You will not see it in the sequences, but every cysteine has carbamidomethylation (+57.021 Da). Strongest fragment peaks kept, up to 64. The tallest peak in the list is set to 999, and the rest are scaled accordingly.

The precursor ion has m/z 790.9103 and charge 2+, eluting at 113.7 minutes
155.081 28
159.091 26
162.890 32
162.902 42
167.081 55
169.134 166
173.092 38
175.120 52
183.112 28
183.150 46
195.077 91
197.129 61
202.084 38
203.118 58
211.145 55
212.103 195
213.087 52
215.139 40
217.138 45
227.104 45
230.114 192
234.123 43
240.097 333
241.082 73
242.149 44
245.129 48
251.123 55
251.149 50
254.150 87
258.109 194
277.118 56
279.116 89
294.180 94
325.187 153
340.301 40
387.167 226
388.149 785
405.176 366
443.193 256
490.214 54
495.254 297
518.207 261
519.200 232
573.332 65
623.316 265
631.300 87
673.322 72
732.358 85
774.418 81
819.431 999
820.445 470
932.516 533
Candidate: QEFMILPVGASNFK
Conf.: 99%
Precursor mass error: -0.5 ppm
Bonds covered: 7 of 13
Precursor neutral mass: 1579.806 Da
Order not shown by the fragments: Q1-E2, M4-I5, P7-V8, G9-A10, S11-N12, F13-K14
Marked peaks: 169.134 (internal-PV-CO) | 183.150 (internal-LP-CO) | 197.129 (internal-PV) | 211.145 (internal-LP) | 217.138 (internal-MI-CO) | 230.114 (a2) | 240.097 (b2-H2O) | 241.082 (b2-NH3) | 245.129 (internal-MI) | 254.150 (internal-PVG) | 258.109 (b2) | 277.118 (internal-EF) | 279.116 (internal-FM) | 294.180 (y2) | 325.187 (internal-PVGA) | 387.167 (b3-H2O) | 388.149 (b3-NH3) | 405.176 (b3) | 495.254 (y4) | 518.207 (b4-H2O) | 623.316 (y6) | 819.431 (y8) | 932.516 (y9)

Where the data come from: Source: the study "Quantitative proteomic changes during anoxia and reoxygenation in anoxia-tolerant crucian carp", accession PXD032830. Sample details: organism: Carassius carassius. The proteins had been digested by trypsin. For these measurements the instrument was Q Exactive.